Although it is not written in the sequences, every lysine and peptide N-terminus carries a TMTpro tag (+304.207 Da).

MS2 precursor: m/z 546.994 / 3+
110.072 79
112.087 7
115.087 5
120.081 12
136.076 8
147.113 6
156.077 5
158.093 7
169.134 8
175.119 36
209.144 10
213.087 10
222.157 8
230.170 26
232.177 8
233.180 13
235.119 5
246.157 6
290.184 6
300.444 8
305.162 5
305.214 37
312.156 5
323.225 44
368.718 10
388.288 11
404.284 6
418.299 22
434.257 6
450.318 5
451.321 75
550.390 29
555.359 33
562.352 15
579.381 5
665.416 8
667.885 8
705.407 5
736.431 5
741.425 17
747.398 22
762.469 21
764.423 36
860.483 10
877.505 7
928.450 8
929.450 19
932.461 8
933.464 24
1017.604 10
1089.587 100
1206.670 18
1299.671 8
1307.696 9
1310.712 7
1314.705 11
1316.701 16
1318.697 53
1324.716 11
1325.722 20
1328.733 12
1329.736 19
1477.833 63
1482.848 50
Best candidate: SRSELPDVK
How sure: 99%
Other candidates: nothing close
Modifications: only the fixed ones | Elemental formula: C59[13C]14H125N15[15N]4O22 | Calculated mass: 1637.9598 Da | Matched intensity: 30% | From protein: Intermembrane lipid transfer protein VPS13A (VPS13A, Q96RL7) | Residues: 684-692 | Taxon: Homo sapiens | Order not shown by the fragments: S1-E4
Assigned peaks:
| m/z | ion |
|---|---|
| 112.09 | immonium R-NH3 |
| 305.21 | intact tag |
| 312.16 | int. PDV |
| 451.32 | y1 |
| 550.39 | y2 |
| 665.42 | y3 |
| 736.43 | a4 |
| 747.40 | b4-NH3 |
| 762.47 | y4 |
| 764.42 | b4 |
| 860.48 | b5-NH3 |
| 877.51 | b5 |
| 1089.59 | b7 |

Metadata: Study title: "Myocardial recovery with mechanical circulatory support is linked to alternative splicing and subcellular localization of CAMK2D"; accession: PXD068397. The sample was obtained from Homo sapiens. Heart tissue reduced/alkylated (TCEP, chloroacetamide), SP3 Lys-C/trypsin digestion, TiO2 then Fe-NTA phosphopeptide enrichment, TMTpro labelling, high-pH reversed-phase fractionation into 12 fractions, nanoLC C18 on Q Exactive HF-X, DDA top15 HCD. The digestion used trypsin. Instrument used: Q Exactive HF-X. Charge deconvolution was applied to those fragments whose charge was readable.